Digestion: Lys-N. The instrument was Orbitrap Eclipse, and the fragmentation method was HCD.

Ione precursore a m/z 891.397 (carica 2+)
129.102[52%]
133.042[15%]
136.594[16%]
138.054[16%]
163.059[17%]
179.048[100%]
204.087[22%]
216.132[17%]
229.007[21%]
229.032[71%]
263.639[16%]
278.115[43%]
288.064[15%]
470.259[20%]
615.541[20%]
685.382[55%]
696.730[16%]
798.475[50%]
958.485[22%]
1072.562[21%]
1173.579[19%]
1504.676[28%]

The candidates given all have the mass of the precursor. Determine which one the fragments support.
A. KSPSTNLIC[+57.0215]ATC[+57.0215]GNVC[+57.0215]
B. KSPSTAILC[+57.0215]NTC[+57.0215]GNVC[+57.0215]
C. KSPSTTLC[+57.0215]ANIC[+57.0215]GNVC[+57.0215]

Chosen: B (KSPSTAILC[+57.0215]NTC[+57.0215]GNVC[+57.0215]). b and y ion matches: 6 for A, 9 for B and 5 for C.

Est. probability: 0.99
Assigned peaks:
133.042	imm(C(cam))
179.048	y1+
216.132	b2+
278.115	y2+
470.259	int(PSTAI)
685.382	b7+
798.475	b8+
958.485	b9+
1072.562	b10+
1173.579	b11+
1504.676	b14+